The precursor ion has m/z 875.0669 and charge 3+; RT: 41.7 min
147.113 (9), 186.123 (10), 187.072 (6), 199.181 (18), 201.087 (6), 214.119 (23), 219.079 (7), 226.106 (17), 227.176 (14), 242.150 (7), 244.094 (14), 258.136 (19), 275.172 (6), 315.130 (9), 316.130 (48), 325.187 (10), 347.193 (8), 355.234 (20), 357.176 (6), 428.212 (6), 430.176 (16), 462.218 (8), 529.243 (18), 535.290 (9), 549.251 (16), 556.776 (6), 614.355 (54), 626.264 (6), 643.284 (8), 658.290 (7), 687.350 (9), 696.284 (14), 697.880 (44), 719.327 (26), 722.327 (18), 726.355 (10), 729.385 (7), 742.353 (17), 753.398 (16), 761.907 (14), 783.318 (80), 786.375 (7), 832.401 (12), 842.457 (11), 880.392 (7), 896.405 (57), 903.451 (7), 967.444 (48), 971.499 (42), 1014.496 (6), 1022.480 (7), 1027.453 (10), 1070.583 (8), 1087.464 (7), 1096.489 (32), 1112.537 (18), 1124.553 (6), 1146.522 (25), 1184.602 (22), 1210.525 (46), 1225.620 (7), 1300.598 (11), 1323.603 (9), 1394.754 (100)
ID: VNPW(+31.99)NVEATGEALNEALSM(+15.99)SDAEK
Estimated confidence: 0.85
Mods: dioxidation on W4 and oxidation on M19 | Formula: C109H171N29O44S | Precursor mass error: +1.3 ppm | Explained intensity: 44% | Protein match: Probable alpha,alpha-trehalose-phosphate synthase [UDP-forming] 7 (TPS7, Q9LMI0) | Position in protein: 488-511 | Stretches of unproven order: V1-N2, P3-W4, E7-A12, A22-E23
Peaks accounted for: y7 = 783.32 | y8 = 896.41 | y9 = 967.44 | y11 = 1210.53 | y10 = 1096.49 | y7-CH4SO = 719.33 | y11-CH4SO = 1146.52 | b2 = 214.12 | b4 = 529.24 | b6 = 742.35 | y5 = 549.25 | int(NPW(+31.99)) = 430.18 | y6 = 696.28 | y8-CH4SO = 832.40 | b12 = 1300.60 | a2 = 186.12 | y1 = 147.11 | int(NEA) = 315.13 | y12 = 1323.60 | b5 = 643.28 | y4 = 462.22 | y3 = 347.19 | b5-NH3 = 626.26 | int(EALN) = 428.21 | int(LNE) = 357.18

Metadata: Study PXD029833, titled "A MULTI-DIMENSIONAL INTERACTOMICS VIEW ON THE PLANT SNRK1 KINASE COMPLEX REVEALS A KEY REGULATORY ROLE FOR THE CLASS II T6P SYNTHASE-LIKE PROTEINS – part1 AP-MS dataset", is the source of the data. The analysed material came from Arabidopsis thaliana. Proteins were cut into peptides with trypsin.